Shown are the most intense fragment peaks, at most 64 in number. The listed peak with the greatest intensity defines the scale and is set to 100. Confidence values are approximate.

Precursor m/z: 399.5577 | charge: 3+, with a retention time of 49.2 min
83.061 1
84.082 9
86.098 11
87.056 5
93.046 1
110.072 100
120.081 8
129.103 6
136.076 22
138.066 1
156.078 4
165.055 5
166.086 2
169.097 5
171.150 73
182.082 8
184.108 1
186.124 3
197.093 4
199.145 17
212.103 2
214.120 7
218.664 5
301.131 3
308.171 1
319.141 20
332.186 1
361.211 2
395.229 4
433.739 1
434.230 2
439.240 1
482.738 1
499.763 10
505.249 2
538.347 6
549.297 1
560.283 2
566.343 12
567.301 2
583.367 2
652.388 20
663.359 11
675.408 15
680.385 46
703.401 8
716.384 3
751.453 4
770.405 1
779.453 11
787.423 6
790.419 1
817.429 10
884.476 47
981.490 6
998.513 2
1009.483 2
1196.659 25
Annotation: 182.082 y1, 319.141 y2, 560.283 y5, 716.384 y6, 787.423 y7, 884.476 y8, 998.513 y9, 499.763 y9 2+, 549.297 y10 2+, 199.145 b2, 301.131 y2-H2O, 434.230 y8-NH3 2+, 981.490 y9-NH3, 171.150 a2, 1196.659 parent, 169.097 int(PA), 184.108 int(NP-CO), 186.124 int(VN-CO), 212.103 int(NP), 214.120 int(VN), 308.171 int(GLH), 439.240 int(NPAR), 566.343 int(PARAGL), 86.098 immonium L/I, 87.056 immonium N, 110.072 immonium H, 136.076 immonium Y
Match: VVNPARAGLHY
Estimated confidence: confident, 99%
Formula: C54H85N17O14
Precursor error: +4.2 ppm
Intensity explained: 67%
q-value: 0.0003
Neutral mass: 1195.651 Da

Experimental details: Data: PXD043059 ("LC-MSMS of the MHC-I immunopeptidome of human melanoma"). Sample source (organism): Homo sapiens. Sample details: extract: MHC class I immunoprecipitated peptides. Peptides analyzed as is, no protease digest. The instrument was orbitrap.